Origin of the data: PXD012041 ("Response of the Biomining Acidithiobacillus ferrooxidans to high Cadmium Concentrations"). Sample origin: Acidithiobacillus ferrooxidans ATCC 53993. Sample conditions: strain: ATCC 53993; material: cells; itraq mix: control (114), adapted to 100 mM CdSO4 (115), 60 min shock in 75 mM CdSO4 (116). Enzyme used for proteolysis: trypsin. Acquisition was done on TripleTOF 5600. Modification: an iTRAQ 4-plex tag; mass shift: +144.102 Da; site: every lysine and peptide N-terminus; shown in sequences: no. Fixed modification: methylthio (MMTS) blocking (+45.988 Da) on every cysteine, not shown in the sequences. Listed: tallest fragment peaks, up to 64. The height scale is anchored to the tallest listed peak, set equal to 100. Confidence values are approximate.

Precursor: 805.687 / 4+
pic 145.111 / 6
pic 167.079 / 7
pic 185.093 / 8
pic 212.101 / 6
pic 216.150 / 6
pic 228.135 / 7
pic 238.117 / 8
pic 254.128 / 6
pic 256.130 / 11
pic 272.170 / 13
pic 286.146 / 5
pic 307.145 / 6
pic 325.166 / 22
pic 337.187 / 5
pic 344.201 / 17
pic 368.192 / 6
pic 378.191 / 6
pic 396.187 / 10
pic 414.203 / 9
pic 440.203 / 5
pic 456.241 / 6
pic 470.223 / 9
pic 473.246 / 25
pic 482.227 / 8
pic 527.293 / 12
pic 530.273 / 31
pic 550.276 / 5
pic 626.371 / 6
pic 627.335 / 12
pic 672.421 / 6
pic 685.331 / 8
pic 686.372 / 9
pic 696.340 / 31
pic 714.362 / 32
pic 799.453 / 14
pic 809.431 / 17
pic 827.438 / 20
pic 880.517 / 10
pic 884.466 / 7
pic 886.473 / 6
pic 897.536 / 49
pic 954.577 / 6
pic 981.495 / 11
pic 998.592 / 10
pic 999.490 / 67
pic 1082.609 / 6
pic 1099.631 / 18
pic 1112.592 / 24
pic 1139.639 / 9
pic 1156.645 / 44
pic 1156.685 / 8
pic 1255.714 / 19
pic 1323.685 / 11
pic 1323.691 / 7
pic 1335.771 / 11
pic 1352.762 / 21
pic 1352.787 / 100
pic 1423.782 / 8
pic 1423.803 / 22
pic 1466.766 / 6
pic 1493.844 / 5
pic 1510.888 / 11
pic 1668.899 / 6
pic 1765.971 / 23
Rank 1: AQEGPSLGDLQTLPSASAPVGTTPQQKPR (confidence 99%)
Molecular formula: C133[13C]6H231N39[15N]2O46 | Calculated mass: 3218.7139 Da | Explained intensity: 75% | Backbone bonds with an ion: 20 of 28 | Neutral mass: 3218.719 Da
Ion assignments: whole tag at 145.111 | int(PS-H2O) at 167.079 | int(PS) at 185.093 | b(1) at 216.150 | int(PSA-H2O) at 238.117 | int(PSA) at 256.130 | y(2) at 272.170 | b(2) at 344.201 | int(PVGTT) at 456.241 | int(PSLGD) at 470.223 | b(3) at 473.246 | b(4) at 530.273 | int(PQQK) at 626.371 | y(4) at 672.421 | b(6)-H2O at 696.340 | b(6) at 714.362 | b(7)-H2O at 809.431 | b(7) at 827.438 | y(6)-NH3 at 880.517 | b(8) at 884.466 | y(6) at 897.536 | b(9)-H2O at 981.495 | y(7) at 998.592 | b(9) at 999.490 | y(8)-NH3 at 1082.609 | y(8) at 1099.631 | b(10) at 1112.592 | y(9)-NH3 at 1139.639 | y(9) at 1156.645 | y(10) at 1255.714 | b(12)-H2O at 1323.685 | y(11)-NH3 at 1335.771 | y(11) at 1352.787 | y(12) at 1423.803 | y(13)-NH3 at 1493.844 | y(15) at 1668.899 | y(16) at 1765.971